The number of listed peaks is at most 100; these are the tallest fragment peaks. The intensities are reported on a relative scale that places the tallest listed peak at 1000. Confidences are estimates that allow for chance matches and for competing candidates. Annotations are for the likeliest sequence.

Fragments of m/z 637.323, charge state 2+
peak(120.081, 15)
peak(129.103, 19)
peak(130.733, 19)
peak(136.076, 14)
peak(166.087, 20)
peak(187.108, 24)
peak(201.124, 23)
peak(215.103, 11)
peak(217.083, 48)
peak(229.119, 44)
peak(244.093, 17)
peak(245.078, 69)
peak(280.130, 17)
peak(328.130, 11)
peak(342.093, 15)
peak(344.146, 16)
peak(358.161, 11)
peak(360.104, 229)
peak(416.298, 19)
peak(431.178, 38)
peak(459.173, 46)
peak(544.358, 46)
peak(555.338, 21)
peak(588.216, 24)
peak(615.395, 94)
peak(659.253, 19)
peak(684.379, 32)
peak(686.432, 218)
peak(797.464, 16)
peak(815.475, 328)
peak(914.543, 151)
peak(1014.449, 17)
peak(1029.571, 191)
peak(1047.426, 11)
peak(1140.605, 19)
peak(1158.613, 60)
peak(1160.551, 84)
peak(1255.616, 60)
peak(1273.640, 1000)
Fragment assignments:
ion	m/z
internal DV-CO	187.108
internal VE-CO	201.124
internal DV	215.103
a2	217.083
internal VE	229.119
b2	245.078
b3-H2O	342.093
internal EDV	344.146
b3	360.104
y3	416.298
a4	431.178
b4	459.173
y4	544.358
b5	588.216
y5	615.395
b6	659.253
y6	686.432
y7-H2O	797.464
y7	815.475
y8	914.543
b9	1014.449
y9	1029.571
y10-H2O	1140.605
y10	1158.613
parent	1273.640
Top hit: DEDVEAAQRKL (confidence 99%)
Calculated mass: 1272.6310 Da | Cleavages seen: 9 of 10 | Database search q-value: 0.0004 | Protein: Differentially expressed in FDCP 6 homolog (DEF6, Q9H4E7) | Position in protein: 523-533 | Taxon: Homo sapiens | Precursor neutral mass: 1272.631 Da

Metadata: In terms of species, the sample is from Homo sapiens. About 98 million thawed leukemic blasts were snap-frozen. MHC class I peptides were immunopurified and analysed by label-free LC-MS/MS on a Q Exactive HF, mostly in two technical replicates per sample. Sample conditions: material: xenograft tumor from NSG mouse; clinical group: acute myeloid leukemia; extract: MHC class I peptides. No protease digestion was performed before the peptides were measured. MS instrument: Q Exactive HF.